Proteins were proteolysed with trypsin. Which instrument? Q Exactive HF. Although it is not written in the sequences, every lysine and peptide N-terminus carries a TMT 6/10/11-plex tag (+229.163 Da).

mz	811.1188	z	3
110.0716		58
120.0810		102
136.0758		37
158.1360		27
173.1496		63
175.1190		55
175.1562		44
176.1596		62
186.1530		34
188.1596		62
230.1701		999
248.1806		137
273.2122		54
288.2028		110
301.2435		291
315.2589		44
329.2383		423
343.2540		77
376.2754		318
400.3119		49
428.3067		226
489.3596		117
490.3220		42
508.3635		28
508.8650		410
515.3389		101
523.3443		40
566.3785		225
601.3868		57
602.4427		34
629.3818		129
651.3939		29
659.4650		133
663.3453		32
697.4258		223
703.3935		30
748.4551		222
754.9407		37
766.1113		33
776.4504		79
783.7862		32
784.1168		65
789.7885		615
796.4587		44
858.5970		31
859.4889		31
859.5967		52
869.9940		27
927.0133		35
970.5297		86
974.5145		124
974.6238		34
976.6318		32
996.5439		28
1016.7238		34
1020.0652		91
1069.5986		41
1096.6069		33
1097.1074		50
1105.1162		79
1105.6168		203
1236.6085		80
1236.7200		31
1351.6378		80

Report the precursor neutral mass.
Evaluating 3 × (m/z − 1.00728) gives 2430.335 Da.

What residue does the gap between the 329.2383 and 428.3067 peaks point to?
The gap amounts to 99.0684; the matching residue is valine (V) at residue mass 99.0684.

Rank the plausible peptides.
VVSNFM(ox)DFDDKGLLK, probability 99%

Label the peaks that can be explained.
intact tag 230.1701, prec-CH4SO^3+ 789.7885, b1 329.2383, y5^2+ 508.8650, y1 376.2754, a1 301.2435, b2 428.3067, y6^2+ 566.3785, y8^2+ 697.4258, a5 748.4551, y4 659.4650, b4 629.3818, b7-CH4SO 974.5145, y2 489.3596, F immonium 120.0810, b3 515.3389, b10-CH4SO 1351.6378, b9-CH4SO 1236.6085, b5 776.4504, a4 601.3868, a2 400.3119, y9^2+ 754.9407, y3 602.4427, y5 1016.7238, b6-CH4SO 859.4889